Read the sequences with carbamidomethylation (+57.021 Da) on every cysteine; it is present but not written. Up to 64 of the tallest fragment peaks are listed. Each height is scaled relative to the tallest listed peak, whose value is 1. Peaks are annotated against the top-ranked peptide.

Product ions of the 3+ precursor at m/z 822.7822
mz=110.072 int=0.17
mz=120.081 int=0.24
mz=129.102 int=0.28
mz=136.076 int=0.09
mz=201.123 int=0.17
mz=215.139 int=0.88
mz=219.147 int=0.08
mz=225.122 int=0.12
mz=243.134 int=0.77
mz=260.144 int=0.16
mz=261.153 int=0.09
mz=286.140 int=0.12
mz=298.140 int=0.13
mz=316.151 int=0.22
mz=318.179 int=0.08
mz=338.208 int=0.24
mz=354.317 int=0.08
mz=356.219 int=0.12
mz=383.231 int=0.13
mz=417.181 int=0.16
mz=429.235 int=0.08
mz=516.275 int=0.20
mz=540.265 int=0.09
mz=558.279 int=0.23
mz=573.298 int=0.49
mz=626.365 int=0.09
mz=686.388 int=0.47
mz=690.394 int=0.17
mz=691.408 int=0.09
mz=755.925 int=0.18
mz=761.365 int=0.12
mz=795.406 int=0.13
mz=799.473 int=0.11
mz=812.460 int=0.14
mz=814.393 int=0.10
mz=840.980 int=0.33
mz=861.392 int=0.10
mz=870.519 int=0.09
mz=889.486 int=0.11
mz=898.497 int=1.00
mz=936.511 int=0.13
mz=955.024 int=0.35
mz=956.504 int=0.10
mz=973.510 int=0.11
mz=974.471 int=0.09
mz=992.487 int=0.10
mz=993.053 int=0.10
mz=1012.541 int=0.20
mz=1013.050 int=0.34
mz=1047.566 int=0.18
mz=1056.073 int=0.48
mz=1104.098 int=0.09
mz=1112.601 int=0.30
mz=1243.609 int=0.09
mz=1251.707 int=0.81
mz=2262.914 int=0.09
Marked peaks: 898.497 (y19²⁺), 215.139 (a2), 1251.707 (y14), 243.134 (b2), 573.298 (y7), 1056.073 (y22²⁺), 686.388 (y8), 955.024 (y20²⁺), 1013.050 (y21²⁺ isotope), 840.980 (y18²⁺), 1112.601 (y23²⁺), 129.102 (y1-H2O), 338.208 (b3-H2O), 558.279 (b5), 316.151 (int(LSD)), 1012.541 (y21²⁺), 516.275 (y6), 755.925 (y16²⁺), 1047.566 (y22-NH3²⁺), 201.123 (int(LS)), 690.394 (y15²⁺), 417.181 (int(N[Deamidated]GIM)), 260.144 (int(MK)), 812.460 (y17²⁺), 298.140 (int(LSD-H2O)), 286.140 (int(IN[Deamidated]G)), 356.219 (b3), 225.122 (b2-H2O), 799.473 (y9), 889.486 (y19-H2O²⁺), 956.504 (b9), 261.153 (y3), 870.519 (y10), 1104.098 (y23-NH3²⁺), 540.265 (b5-H2O), 626.365 (y14²⁺), 318.179 (y4), 429.235 (int(ILSD))
Assignment: EILSDIN[Deamidated]GIMKPGLNAILGPTGGGK
Assignment confidence: confident, 99%
Modifications: deamidation on N7
Cleavages seen: 17 of 24
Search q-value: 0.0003
Protein: Broad substrate specificity ATP-binding cassette transporter ABCG2 (Abcg2, Q7TMS5)
Protein positions: 61-85
Taxon: Mus musculus

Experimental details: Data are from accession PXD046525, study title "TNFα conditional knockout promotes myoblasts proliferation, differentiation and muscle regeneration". Sample source (organism): Mus musculus. Experimental condition: material: primary myoblasts; genotype: floxed control (Tnf flox); time: 2 days differentiation; extract: cytoplasmic protein fraction. Cleavage enzyme: trypsin. Instrument: Orbitrap Exploris 480, HCD.